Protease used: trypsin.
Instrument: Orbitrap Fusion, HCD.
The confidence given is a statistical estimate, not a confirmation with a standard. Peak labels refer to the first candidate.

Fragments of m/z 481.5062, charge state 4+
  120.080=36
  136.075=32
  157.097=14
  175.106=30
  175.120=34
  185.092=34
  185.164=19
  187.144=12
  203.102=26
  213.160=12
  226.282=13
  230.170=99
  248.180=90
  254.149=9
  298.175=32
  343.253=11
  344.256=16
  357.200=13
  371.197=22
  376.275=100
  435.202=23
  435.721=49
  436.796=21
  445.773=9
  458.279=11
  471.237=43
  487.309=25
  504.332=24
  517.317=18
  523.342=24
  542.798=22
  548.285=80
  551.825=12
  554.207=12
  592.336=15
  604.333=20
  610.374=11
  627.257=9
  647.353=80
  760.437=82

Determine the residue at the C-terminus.
It is lysine (K).

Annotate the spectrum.
immonium F (120.080); tag ion (230.170); b4++ (371.197); y1+ (376.275); b5++ (435.721); b6++ (471.237); y2-NH3+ (487.309); y2+ (504.332); b3+ (604.333)

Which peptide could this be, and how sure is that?
[TMT6plex]-C[Carbamidomethyl]LTHEAFTETQK[TMT6plex]
Est. probability: 0.98

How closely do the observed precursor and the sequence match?
Computed m/z 481.5066, giving -0.9 ppm error.

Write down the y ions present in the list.
y1 and y2.

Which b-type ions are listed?
b3, b4, b5 and b6.